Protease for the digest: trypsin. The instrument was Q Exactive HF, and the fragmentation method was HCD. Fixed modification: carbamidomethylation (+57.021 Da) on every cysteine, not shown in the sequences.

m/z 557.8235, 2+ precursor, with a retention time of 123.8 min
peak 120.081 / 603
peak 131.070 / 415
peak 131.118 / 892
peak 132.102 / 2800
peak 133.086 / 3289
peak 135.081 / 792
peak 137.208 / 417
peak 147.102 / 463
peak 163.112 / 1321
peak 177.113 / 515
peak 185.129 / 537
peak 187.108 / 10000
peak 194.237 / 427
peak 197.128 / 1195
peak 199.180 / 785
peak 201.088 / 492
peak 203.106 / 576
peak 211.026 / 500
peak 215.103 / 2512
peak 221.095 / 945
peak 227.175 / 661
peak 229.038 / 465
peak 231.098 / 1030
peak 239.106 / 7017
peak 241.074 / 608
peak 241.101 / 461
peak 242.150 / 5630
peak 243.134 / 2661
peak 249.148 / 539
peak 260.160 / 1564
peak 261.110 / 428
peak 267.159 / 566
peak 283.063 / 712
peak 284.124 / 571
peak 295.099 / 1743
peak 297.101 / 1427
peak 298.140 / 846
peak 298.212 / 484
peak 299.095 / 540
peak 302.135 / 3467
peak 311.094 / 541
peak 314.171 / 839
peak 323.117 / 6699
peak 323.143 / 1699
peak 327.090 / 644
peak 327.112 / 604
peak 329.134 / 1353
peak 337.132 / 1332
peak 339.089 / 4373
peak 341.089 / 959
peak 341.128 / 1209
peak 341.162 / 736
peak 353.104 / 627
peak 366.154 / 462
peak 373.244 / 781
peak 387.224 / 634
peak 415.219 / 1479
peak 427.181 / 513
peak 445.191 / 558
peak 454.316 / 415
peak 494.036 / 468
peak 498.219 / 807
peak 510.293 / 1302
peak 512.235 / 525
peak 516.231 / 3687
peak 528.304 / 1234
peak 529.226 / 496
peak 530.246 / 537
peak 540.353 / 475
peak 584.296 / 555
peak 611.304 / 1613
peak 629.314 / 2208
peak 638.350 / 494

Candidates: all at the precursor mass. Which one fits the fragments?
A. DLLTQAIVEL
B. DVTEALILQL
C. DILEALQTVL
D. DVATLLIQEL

Choice B (DVTEALILQL). Match counts for b and y ions: 1 for A, 7 for B, 1 for C and 2 for D.

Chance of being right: 99%
Explained peaks:
| m/z | ion |
|---|---|
| 132.102 | y1 +L |
| 260.160 | y2 +Q |
| 373.244 | y3 +L |
| 215.103 | b2 +DV |
| 445.191 | b4 +TE |
| 516.231 | b5 +A |
| 629.314 | b6 +L |
| 242.150 | y2-H2O |
| 243.134 | y2-NH3 |
| 298.140 | b3-H2O |
| 427.181 | b4-H2O |
| 498.219 | b5-H2O |
| 611.304 | b6-H2O |
| 187.108 | a2 |
| 284.124 | int. TEA-H2O |
| 298.212 | int. ALI |
| 302.135 | int. TEA |
| 314.171 | int. EAL |
| 415.219 | int. TEAL |